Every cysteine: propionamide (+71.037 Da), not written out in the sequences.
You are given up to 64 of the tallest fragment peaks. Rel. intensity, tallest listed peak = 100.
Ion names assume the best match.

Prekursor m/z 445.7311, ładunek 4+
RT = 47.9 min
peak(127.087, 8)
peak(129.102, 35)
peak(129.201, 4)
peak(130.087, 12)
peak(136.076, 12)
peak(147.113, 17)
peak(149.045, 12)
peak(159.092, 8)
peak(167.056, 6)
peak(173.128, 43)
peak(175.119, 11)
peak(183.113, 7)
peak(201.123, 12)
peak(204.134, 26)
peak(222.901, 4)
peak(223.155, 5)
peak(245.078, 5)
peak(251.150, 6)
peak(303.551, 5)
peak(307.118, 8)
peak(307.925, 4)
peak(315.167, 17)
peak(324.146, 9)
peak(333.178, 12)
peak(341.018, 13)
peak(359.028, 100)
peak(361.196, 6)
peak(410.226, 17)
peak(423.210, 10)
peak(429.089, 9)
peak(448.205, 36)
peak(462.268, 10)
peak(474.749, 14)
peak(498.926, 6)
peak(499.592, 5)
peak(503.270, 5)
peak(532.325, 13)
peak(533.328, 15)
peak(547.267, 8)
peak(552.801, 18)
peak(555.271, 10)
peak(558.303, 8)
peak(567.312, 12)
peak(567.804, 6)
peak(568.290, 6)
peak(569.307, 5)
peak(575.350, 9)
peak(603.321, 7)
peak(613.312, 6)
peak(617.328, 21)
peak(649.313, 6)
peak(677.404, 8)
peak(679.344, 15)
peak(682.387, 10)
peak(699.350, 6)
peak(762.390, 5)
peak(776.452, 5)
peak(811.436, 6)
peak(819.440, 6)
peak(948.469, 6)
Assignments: 147.113 = y1, 204.134 = y2, 333.178 = y3, 448.205 = y4, 547.267 = y5, 679.344 = y12++, 498.926 = y13+++, 423.210 = b3, 552.801 = b9++, 617.328 = b10++, 129.102 = y1-H2O, 130.087 = y1-NH3, 315.167 = y3-H2O, 159.092 = Imm-W
Proposed sequence: VWHLVRPTDEVDEGK (very high)
Molecular formula: C79H122N22O25
Intensity explained: 33%
Bond coverage: 8 of 14
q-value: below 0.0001
Stretches of unproven order: V1-W2, L4-D9

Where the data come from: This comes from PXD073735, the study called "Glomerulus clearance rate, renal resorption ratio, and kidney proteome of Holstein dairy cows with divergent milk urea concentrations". Taxonomy: Bos taurus. Digestion enzyme: trypsin. MS/MS acquired on Q Exactive HF.